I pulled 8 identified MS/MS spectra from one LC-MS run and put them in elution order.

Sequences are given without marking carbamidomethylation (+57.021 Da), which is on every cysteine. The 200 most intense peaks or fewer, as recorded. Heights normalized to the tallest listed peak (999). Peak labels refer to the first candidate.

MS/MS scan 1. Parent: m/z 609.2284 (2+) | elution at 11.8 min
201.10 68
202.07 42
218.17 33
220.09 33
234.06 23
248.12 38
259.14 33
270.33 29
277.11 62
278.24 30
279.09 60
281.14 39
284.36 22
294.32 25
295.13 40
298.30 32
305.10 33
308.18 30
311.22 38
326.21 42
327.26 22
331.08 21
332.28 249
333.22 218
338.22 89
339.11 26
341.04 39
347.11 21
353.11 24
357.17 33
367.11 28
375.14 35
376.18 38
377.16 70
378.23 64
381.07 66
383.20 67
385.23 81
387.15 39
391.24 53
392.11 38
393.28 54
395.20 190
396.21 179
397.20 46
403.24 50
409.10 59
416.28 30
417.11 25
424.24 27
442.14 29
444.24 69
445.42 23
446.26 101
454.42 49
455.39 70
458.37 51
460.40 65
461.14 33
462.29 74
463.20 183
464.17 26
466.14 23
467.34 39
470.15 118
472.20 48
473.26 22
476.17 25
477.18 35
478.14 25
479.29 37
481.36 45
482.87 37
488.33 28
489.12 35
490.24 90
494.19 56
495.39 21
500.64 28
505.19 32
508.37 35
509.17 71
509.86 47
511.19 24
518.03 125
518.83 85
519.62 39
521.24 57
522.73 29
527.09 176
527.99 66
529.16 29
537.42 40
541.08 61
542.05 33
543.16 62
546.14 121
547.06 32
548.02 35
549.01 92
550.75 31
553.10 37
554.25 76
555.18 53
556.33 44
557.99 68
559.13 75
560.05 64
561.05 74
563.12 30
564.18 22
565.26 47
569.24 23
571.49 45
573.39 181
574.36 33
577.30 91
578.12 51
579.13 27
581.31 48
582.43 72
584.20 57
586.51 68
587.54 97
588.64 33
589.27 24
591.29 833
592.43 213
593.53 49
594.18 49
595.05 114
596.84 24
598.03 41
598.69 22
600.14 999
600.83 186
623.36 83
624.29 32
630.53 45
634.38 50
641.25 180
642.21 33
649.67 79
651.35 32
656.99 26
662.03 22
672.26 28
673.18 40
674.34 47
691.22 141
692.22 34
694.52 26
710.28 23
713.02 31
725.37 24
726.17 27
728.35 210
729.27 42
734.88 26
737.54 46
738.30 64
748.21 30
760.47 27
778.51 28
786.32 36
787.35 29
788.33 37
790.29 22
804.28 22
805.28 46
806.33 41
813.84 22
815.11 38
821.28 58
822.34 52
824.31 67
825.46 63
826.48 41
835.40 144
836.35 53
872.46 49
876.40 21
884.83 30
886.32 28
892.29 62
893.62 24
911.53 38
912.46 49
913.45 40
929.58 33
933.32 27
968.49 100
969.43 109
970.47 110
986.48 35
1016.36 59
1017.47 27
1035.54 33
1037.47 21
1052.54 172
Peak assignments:
y2	326.21
y3	383.20
y4	470.15
y5	527.09
y6	584.20
y7	641.25
y8	728.35
b6	403.24
b7	490.24
b8	577.30
b10	691.22
b12	835.40
b14	1052.54
b6-H2O	385.23
prec-H2O(2+)	600.14
y5 iso1	527.99
y7 iso1	642.21
b10 iso1	692.22
y8 iso1	729.27
b12 iso1	836.35
Likeliest peptide: SSGGGGSSGGGSGCF [99%]
Molecular formula: C45H68N16O22S; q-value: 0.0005

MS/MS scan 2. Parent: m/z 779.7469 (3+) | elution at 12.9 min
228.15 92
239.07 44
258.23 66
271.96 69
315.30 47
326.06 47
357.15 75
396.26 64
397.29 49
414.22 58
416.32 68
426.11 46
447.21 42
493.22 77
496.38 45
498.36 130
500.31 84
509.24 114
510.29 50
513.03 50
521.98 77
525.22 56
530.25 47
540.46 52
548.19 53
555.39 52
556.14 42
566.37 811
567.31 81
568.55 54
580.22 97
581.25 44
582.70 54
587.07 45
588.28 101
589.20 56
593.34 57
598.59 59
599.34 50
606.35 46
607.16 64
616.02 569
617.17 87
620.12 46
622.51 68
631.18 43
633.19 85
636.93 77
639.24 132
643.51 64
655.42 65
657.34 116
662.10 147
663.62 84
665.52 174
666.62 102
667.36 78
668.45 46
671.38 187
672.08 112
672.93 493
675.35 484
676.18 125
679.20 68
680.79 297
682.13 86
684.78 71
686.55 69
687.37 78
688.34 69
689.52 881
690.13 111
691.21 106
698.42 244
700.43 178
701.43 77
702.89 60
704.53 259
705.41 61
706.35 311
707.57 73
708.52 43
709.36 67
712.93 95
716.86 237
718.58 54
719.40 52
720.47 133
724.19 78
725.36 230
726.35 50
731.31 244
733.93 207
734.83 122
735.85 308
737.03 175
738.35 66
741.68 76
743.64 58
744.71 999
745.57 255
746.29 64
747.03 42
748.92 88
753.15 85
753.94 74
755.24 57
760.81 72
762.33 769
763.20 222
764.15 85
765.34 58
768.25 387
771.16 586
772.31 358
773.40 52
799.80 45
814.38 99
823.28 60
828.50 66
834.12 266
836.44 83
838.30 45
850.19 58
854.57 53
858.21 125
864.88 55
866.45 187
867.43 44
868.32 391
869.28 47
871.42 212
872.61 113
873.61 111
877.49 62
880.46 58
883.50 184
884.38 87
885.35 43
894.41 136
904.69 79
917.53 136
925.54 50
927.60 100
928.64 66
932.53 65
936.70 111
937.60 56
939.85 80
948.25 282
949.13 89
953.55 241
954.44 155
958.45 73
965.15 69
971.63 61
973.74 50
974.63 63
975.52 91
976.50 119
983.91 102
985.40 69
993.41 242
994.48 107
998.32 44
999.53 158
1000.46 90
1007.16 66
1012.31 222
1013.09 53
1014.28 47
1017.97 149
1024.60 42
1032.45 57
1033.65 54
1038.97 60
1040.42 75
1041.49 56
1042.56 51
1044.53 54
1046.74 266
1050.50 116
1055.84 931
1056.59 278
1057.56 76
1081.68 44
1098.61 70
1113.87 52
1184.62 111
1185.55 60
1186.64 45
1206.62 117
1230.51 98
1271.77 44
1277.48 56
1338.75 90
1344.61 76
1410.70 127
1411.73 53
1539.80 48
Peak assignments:
y2	239.07
y3	326.06
y5	525.22
y8	871.42
y9	999.53
y9(2+)	500.31
y10	1098.61
y13(2+)	657.34
y14	1410.70
y14(2+)	706.35
y16(2+)	834.12
y17(2+)	883.50
y18(2+)	948.25
y19(2+)	983.91
y20(2+)	1012.31
y20(3+)	675.35
y21(2+)	1055.84
b2	228.15
b3	315.30
b7	671.38
b9	927.60
b10	1024.60
b14	1338.75
b15(2+)	733.93
y8 iso1	872.61
b9 iso1	928.64
y9 iso1	1000.46
y14 iso1	1411.73
Likeliest peptide: VQSGAEVKKPGASVKVSCKASGY [99%]
Molecular formula: C100H169N29O33S; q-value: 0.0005

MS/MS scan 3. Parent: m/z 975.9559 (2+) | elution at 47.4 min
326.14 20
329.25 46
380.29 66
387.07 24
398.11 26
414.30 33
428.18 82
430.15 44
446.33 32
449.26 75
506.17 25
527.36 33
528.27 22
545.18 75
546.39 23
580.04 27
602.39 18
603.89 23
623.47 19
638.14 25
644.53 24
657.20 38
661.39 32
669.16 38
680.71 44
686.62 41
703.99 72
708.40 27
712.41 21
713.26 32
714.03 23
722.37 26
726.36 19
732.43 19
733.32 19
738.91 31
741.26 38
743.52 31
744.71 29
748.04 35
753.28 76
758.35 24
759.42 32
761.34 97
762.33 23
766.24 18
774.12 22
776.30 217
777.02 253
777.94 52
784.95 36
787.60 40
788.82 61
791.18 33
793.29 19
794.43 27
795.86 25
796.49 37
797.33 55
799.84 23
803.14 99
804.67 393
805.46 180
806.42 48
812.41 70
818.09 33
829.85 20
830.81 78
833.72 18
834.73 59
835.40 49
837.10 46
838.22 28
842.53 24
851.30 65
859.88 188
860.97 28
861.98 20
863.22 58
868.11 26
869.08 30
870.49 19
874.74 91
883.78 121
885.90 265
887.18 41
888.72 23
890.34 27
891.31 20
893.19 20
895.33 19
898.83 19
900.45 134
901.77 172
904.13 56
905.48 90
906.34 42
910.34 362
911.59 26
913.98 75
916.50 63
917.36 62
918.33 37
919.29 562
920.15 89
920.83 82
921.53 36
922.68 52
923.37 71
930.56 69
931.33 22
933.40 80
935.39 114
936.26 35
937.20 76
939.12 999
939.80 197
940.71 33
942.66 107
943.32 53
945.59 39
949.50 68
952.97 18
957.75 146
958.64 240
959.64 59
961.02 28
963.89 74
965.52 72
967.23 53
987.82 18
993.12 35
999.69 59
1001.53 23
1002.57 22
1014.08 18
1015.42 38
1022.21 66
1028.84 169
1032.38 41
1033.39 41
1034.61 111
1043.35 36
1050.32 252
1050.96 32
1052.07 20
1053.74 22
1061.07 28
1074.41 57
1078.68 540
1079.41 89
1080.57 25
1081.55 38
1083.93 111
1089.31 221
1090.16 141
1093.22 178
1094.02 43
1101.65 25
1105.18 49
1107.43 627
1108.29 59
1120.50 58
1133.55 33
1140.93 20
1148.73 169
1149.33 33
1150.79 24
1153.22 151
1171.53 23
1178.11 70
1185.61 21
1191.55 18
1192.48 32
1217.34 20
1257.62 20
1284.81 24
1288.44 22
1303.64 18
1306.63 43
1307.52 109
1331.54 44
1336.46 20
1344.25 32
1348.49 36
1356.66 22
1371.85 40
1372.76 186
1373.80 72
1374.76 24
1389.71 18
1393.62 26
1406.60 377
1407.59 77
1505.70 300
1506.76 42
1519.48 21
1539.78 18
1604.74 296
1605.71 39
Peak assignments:
y4	446.33
y6	644.53
y7	759.42
y8	919.29
y12	1306.63
y13	1393.62
b3	430.15
b9	1032.38
b10	1192.48
b11	1307.52
b12	1406.60
b13	1505.70
b14	1604.74
b14(2+)	803.14
b15(2+)	859.88
y4-H2O	428.18
b8-H2O	900.45
a7	761.34
b16(2+) or y16-H2O(2+)	910.34
y8 iso1	920.15
b12 iso1	1407.59
b13 iso1	1506.76
b14 iso1	1605.71
Likeliest peptide: LCRQSSGENCDVVVNTL [99%]
Molecular formula: C77H131N25O30S2; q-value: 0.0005

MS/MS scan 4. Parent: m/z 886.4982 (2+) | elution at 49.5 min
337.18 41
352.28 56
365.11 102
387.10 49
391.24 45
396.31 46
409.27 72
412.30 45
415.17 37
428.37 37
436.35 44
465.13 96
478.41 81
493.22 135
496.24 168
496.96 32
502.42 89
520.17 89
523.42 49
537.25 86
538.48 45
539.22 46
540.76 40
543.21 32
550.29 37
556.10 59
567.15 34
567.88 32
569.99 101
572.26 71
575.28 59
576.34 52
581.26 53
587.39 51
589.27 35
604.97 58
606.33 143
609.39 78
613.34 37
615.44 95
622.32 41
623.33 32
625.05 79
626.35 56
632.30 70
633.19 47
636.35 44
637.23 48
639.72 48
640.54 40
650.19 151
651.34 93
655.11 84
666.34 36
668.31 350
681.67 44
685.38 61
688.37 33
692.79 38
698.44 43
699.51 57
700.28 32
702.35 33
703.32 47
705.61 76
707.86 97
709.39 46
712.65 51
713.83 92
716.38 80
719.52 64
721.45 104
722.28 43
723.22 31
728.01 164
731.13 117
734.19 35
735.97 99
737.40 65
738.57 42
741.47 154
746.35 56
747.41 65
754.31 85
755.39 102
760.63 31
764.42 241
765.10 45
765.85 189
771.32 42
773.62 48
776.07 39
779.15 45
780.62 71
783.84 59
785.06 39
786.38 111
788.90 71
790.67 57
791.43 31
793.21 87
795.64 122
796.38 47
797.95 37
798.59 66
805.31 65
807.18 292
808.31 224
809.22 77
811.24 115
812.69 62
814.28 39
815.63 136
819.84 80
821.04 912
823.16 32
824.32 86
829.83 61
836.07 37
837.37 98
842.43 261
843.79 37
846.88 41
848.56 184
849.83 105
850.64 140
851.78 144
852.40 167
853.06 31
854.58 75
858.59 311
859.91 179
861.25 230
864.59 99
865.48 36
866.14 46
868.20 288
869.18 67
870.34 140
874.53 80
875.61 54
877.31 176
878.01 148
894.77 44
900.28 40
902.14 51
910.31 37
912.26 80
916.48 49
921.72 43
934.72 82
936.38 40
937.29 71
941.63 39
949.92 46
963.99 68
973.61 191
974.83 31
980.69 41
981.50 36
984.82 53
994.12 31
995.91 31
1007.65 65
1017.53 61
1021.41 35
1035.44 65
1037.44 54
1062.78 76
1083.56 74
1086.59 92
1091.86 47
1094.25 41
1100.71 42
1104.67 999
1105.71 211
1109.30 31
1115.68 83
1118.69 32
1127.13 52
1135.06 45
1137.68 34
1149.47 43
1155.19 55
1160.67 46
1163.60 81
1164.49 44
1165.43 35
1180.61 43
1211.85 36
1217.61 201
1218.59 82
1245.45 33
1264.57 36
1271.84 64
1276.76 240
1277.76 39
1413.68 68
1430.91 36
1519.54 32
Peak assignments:
y5	496.24
y11	1104.67
y12	1217.61
b8	668.31
b12	1035.44
b13	1163.60
b14	1276.76
b15	1413.68
b18(2+)	821.04
b7-H2O	537.25
b8-H2O	650.19
b12-H2O	1017.53
y11 iso1	1105.71
b13 iso1	1164.49
y12 iso1	1218.59
b14 iso1	1277.76
Likeliest peptide: TGGPGGQLPAKAQIHGGIL [99%]
Molecular formula: C78H130N24O23; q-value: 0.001

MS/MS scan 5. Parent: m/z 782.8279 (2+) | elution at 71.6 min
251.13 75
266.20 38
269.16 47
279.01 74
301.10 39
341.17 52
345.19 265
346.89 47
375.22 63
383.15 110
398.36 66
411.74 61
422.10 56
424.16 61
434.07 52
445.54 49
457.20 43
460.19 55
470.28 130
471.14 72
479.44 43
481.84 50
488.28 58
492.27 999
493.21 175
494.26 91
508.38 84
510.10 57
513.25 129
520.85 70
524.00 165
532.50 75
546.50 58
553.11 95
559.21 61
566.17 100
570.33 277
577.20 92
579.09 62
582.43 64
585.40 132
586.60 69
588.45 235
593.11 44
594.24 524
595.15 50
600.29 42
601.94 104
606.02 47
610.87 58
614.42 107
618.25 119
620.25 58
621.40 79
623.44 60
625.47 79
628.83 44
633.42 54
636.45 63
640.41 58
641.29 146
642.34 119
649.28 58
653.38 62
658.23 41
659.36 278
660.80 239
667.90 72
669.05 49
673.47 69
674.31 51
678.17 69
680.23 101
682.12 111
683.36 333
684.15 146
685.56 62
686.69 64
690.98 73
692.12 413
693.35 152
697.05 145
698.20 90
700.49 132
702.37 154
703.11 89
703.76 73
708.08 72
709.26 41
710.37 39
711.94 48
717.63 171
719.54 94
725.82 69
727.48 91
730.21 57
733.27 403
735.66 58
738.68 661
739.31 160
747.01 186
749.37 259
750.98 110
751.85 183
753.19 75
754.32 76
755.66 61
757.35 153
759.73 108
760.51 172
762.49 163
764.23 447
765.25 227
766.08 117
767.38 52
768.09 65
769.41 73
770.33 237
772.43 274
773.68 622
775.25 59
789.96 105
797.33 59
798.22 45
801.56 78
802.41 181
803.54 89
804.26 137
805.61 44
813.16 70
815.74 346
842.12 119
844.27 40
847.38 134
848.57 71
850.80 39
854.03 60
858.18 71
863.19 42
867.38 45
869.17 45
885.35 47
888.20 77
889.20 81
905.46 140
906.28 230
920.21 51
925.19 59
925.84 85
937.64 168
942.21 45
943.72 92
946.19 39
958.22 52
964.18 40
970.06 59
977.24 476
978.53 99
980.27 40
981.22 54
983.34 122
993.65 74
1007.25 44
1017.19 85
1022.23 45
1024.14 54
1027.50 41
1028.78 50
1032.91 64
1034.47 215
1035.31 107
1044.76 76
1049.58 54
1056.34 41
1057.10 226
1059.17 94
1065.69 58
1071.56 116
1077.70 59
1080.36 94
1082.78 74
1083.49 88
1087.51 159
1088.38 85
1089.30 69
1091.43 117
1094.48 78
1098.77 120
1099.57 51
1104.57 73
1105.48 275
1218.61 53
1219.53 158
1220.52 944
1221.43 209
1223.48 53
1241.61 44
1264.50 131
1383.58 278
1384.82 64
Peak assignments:
y2	345.19
y6	775.25
y7	906.28
y8	977.24
b6	588.45
b7	659.36
b9	905.46
b10	1034.47
b12	1220.52
b13	1383.58
y4-H2O	513.25
b4-H2O	341.17
b6-H2O	570.33
b7-H2O	641.29
b8-H2O	772.43
b11-H2O	1087.51
y9 or b11	1105.48
prec-H2O(2+)	773.68
b10 iso1	1035.31
b11-H2O iso1	1088.38
b12 iso1	1221.43
Likeliest peptide: TISGTQAMDEADYY [99%]
Molecular formula: C66H97N15O27S; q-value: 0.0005

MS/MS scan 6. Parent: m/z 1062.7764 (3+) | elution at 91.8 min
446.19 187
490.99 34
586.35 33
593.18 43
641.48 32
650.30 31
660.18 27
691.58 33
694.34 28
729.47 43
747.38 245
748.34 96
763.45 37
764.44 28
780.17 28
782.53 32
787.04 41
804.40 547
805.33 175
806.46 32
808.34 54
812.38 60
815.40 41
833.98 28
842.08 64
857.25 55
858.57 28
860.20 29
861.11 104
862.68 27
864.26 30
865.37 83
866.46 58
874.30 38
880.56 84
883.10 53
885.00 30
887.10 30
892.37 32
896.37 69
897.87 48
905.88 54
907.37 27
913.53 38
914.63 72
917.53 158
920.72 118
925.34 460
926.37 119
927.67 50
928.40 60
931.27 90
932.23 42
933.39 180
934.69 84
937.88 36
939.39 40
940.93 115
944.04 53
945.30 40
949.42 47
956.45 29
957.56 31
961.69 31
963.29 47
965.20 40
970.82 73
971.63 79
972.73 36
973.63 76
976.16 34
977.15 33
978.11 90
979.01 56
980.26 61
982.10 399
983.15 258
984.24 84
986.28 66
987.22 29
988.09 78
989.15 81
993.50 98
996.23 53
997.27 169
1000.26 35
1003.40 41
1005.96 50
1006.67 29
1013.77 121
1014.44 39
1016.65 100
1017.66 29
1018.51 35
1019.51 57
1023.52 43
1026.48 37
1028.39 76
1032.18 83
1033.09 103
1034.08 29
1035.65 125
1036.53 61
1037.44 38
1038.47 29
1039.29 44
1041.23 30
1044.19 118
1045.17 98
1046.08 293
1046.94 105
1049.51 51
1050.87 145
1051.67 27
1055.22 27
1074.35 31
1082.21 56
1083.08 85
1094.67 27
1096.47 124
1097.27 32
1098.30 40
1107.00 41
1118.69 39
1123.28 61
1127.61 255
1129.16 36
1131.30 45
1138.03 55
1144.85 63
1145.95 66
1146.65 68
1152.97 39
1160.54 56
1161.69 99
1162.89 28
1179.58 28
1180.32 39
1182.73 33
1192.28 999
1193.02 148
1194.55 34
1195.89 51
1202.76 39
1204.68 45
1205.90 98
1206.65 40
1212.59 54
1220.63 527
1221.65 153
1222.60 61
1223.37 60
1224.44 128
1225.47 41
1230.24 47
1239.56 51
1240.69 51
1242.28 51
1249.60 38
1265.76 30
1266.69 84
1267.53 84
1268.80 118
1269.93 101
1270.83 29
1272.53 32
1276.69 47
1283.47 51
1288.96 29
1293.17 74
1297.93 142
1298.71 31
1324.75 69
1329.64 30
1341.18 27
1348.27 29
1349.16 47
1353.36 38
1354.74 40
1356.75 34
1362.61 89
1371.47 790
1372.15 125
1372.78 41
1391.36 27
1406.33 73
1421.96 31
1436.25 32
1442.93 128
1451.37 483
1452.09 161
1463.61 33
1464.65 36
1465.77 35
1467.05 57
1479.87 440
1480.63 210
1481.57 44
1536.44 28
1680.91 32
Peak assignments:
y4	446.19
y5	593.18
y6	650.30
y7	747.38
y8	804.40
y9	933.39
y10	1096.47
y11	1224.44
y20(2+)	1161.69
b7	865.37
b15(2+)	917.53
b16(2+)	982.10
b17(2+)	1046.08
b18(2+)	1127.61
b19(2+)	1192.28
b20(2+)	1220.63
b22(2+)	1297.93
b23(2+)	1371.47
b24(2+)	1451.37
b25(2+)	1479.87
b14(2+) or y15-NH3(2+)	861.11
y7 iso1	748.34
y8 iso1	805.33
b7 iso1	866.46
y11 iso1	1225.47
Likeliest peptide: DECRGSCPTCPEDRLEQYEGPGFCGPL [99%]
Molecular formula: C130H196N38O48S4; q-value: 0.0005

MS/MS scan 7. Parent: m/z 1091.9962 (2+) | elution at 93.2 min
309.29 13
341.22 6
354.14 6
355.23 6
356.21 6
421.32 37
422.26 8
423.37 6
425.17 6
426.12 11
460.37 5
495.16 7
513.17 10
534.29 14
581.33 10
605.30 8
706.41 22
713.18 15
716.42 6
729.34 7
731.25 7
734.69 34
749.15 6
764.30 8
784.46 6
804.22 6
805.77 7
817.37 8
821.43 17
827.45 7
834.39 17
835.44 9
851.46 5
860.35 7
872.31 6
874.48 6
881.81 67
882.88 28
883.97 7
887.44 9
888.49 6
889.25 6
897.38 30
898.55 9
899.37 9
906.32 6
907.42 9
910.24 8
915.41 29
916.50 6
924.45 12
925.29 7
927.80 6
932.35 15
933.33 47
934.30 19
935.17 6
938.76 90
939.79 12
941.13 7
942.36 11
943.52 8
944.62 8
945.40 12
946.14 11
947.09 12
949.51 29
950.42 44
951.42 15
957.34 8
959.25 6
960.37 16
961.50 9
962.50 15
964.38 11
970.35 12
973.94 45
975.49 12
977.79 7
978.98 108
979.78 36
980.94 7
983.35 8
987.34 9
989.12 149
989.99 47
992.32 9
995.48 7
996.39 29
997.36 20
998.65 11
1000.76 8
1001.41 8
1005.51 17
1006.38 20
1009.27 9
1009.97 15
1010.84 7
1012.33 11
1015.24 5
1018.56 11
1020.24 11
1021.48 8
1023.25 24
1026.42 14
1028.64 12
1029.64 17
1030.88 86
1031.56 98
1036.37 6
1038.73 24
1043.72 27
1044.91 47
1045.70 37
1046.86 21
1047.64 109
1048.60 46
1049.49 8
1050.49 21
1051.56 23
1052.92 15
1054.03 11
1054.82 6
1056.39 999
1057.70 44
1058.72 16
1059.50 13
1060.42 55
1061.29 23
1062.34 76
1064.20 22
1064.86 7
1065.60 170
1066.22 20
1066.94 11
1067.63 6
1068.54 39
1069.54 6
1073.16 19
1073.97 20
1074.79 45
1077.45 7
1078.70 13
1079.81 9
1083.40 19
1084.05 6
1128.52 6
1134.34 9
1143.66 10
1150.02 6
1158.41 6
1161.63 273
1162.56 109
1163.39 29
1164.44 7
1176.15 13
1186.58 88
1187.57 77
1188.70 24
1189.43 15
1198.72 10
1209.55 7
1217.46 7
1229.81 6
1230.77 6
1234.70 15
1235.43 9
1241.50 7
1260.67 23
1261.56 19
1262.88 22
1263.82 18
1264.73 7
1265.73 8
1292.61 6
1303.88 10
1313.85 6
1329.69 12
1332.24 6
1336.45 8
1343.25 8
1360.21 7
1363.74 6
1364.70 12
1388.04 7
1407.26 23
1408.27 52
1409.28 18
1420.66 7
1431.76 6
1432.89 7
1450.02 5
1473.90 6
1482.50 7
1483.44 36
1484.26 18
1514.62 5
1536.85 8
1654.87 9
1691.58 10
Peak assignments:
y3	421.32
y6	706.41
y8	949.51
y10	1161.63
y11	1260.67
y9-NH3	1047.64
y3 iso1	422.26
y9-NH3 iso1	1048.60
y10 iso1	1162.56
y11 iso1	1261.56
Likeliest peptide: QQNASSM[Oxidation]CVPDQDTAIRVF [90%]
Molecular formula: C89H143N27O33S2; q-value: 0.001

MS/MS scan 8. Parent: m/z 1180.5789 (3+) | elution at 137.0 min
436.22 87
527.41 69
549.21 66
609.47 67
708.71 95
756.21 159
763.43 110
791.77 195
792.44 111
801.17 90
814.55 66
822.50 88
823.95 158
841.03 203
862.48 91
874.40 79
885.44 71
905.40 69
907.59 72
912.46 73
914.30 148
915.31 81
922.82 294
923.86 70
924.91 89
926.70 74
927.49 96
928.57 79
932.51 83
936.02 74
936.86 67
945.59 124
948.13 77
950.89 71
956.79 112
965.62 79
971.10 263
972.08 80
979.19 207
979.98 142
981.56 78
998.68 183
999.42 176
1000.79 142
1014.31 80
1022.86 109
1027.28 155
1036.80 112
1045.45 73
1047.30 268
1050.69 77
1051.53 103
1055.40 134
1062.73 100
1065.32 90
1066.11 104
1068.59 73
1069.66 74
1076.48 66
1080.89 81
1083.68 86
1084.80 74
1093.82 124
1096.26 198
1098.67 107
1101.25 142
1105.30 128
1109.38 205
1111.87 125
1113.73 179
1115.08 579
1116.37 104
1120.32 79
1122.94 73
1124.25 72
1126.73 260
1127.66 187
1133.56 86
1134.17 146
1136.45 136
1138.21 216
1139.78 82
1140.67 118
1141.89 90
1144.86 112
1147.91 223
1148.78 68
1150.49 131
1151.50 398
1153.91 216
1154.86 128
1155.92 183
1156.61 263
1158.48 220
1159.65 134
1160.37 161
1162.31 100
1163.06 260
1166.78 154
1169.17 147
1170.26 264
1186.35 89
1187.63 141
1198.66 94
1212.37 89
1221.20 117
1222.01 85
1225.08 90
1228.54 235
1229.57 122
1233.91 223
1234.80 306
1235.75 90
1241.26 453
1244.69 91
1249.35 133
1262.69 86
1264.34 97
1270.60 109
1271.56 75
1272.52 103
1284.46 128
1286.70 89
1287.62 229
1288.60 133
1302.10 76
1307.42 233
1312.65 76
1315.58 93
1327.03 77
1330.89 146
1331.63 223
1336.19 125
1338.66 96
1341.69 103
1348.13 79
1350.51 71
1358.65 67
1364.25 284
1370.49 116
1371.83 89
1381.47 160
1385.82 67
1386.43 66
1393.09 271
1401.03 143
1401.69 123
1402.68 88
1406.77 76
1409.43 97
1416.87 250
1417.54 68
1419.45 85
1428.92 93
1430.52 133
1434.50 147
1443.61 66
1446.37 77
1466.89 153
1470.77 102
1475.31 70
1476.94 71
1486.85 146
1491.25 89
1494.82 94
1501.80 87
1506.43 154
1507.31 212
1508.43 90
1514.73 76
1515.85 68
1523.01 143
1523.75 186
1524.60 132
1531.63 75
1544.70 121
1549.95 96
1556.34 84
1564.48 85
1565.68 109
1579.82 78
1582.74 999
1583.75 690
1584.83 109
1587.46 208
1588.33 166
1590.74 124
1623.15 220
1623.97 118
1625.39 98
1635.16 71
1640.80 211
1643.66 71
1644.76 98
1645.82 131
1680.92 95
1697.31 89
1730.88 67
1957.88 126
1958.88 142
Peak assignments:
y9	999.42
y11	1228.54
y12	1341.69
y15	1582.74
y19(2+)	998.68
y20(2+)	1062.73
y25(2+)	1385.82
y28(2+)	1549.95
b8	885.44
b10	1158.48
b11	1287.62
b13	1544.70
b14	1643.66
b14(2+)	822.50
b17	1957.88
b21(2+)	1156.61
b28(2+)	1523.01
b29(2+)	1587.46
y15-NH3	1565.68
b11-NH3	1270.60
b10 iso1	1159.65
y11 iso1	1229.57
b11 iso1	1288.60
y15 iso1	1583.75
b17 iso1	1958.88
Likeliest peptide: ISLQEAKDICEEQVNSLPGSITKAGDFLEANY [90%]
Molecular formula: C153H243N39O55S; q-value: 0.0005

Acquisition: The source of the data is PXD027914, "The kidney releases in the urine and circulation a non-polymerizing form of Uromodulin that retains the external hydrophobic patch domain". The sample was prepared from Homo sapiens. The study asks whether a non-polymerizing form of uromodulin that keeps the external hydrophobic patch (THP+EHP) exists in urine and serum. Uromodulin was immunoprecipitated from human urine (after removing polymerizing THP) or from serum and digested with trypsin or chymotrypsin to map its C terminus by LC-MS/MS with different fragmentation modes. Recorded for this sample: method: Orbitrap Fusion Lumos, chymotrypsin digest, CID. The enzyme used for digestion was chymotrypsin. The technique used to fragment the peptides was CID. Fragment tolerance: 0.5 m/z.